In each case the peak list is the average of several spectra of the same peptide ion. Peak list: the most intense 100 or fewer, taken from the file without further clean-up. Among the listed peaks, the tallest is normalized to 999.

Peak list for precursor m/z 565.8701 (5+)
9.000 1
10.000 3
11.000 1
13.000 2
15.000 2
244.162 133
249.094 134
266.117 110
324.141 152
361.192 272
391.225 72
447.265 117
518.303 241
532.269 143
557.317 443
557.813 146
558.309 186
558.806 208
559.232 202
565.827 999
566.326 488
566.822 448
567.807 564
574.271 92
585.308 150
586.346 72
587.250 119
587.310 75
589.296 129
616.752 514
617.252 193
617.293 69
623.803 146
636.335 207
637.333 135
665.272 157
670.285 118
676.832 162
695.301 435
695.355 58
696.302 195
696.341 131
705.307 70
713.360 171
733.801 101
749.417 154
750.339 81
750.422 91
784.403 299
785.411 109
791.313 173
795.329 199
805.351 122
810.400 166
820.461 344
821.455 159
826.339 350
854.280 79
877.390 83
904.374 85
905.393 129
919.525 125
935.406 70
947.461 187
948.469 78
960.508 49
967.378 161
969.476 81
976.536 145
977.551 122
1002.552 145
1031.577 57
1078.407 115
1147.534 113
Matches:
* HQLGSGDMHPGDPHLVAEYAQHGFPK 99%
PTMs: none
Elemental formula: C125H181N37O37S
Monoisotopic mass: 2824.3140 Da
Explained intensity: 39%
Bond coverage: 16 of 25
Residues whose order the peaks leave open: H1-Q2, L3-D7, H9-P10, A17-E18, H22-G23, P25-K26
Annotation: 244.16: y_2; 249.09: b_2-NH3; 266.12: b_2; 361.19: b_3-H2O; 391.23: y_3; 447.27: int PHLV; 518.30: int PHLVA; 559.23: b_11++; 574.27: y_10++; 585.31: y_5; 589.30: y_16+++; 616.75: b_12++; 617.25: b_12++ 13C; 617.29: int PGDPHL; 623.80: y_11++; 665.27: b_13++; 695.30: b_7; 696.30: b_7 13C; 696.34: y_6-NH3; 713.36: y_6; 733.80: b_14++; 784.40: y_7; 785.41: y_7 13C; 826.34: b_8; 947.46: y_8; 948.47: y_8 13C; 1147.53: y_10

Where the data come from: organism=Zea mays. Fragmentation was done with CID.